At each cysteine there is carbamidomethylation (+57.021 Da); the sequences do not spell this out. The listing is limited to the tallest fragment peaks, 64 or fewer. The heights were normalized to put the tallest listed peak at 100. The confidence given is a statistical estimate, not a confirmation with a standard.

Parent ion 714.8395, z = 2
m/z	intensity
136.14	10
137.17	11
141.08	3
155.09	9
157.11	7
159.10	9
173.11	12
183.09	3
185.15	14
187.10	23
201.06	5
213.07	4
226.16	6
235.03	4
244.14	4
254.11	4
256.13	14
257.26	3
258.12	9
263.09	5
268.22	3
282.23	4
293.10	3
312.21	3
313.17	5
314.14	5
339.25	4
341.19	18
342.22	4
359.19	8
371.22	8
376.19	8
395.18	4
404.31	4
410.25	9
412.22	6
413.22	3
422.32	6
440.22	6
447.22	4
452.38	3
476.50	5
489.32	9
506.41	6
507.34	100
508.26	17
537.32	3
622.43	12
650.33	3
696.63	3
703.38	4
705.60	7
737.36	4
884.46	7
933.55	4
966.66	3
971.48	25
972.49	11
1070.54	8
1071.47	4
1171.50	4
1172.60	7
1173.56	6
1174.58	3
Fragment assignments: 155.09: y1+; 226.16: y2+; 313.17: y3+; 410.25: y4+; 507.34: y5+; 622.43: y6+; 737.36: y7+; 884.46: y8+; 971.48: y9+; 1070.54: y10+; 1171.50: y11+; 187.10: b2+; 258.12: b3+; 359.19: b4+; 137.17: y1-H2O+; 489.32: y5-H2O+; 341.19: b4-H2O+; 440.22: b5-H2O+; 159.10: a2+; 508.26: y5+ 13C; 972.49: y9+ 13C; 1071.47: y10+ 13C
Match: GEATVSFDDPPSAK[+8.0142], 0.99
PTMs: a heavy SILAC label on K14 | Formula: C55[13C]6H93N13[15N]2O24 | Calculated mass: 1427.6660 Da | Error: -1.1 ppm | Matched intensity: 59% | Precursor neutral mass: 1427.664 Da | Residues the ladder does not order: G1-E2

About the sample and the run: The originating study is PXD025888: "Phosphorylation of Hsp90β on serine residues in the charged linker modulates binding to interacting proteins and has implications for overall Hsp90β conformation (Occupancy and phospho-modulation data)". Species: Homo sapiens. Acquired on Orbitrap Fusion. The fragment scans are low resolution (about ±0.5 m/z).